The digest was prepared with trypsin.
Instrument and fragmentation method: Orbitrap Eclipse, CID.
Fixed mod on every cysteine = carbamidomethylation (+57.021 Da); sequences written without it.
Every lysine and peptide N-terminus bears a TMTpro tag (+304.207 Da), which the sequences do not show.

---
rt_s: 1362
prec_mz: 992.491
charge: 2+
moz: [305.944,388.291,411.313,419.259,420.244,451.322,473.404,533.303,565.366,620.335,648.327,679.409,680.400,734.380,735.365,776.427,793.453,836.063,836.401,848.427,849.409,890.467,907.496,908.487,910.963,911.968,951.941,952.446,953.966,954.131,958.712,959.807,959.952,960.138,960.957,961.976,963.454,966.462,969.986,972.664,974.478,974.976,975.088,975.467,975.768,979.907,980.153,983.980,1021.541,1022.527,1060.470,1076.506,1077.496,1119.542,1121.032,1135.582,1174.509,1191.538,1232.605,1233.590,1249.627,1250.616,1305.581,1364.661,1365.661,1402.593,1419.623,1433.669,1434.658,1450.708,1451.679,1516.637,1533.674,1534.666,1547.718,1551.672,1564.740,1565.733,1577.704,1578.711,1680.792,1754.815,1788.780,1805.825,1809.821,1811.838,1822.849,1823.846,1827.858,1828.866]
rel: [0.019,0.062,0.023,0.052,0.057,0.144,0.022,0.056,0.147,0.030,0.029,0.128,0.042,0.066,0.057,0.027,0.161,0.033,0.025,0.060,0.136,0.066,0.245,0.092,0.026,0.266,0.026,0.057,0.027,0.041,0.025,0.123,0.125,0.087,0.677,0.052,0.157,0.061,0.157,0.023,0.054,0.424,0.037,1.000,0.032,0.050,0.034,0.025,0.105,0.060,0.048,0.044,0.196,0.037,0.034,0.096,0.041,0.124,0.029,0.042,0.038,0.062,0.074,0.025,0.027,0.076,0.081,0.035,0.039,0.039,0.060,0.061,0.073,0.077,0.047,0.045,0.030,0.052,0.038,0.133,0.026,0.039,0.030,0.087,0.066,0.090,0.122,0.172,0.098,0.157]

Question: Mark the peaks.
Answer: 451.322 = y1 +K, 565.366 = y2 +N, 679.409 = y3 +N, 793.453 = y4 +N, 907.496 = y5 +N, 1022.527 = y6 +D, 1250.616 = y8 +NN, 1364.661 = y9 +N, 1451.679 = y10 +S, 1565.733 = y11 +N, 419.259 = b1 +N, 533.303 = b2 +N, 620.335 = b3 +S, 734.380 = b4 +N, 848.427 = b5 +N, 1077.496 = b7 +ND, 1191.538 = b8 +N, 1305.581 = b9 +N, 1419.623 = b10 +N, 1533.674 = b11 +N, 776.427 = y4-NH3, 890.467 = y5-NH3, 1119.542 = y7-NH3, 1232.605 = y8-H2O, 1233.590 = y8-NH3, 1433.669 = y10-H2O, 1434.658 = y10-NH3, 1547.718 = y11-H2O, 1060.470 = b7-NH3, 1174.509 = b8-NH3, 1402.593 = b10-NH3, 1516.637 = b11-NH3, 983.980 = precursor-NH3²⁺, 1365.661 = y9+i, 1534.666 = b11+i

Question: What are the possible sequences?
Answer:
1. NNSNNNDNNNNK, 99%

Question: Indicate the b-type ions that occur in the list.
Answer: b1, b2, b3, b4, b5, b7, b8, b9, b10 and b11.

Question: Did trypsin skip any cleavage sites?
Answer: No missed sites.

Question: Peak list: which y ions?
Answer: y1, y2, y3, y4, y5, y6, y8, y9, y10 and y11.

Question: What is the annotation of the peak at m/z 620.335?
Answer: Assignment for m/z 620.335: b3, i.e. the first 3 residues (NNS), charge 1+.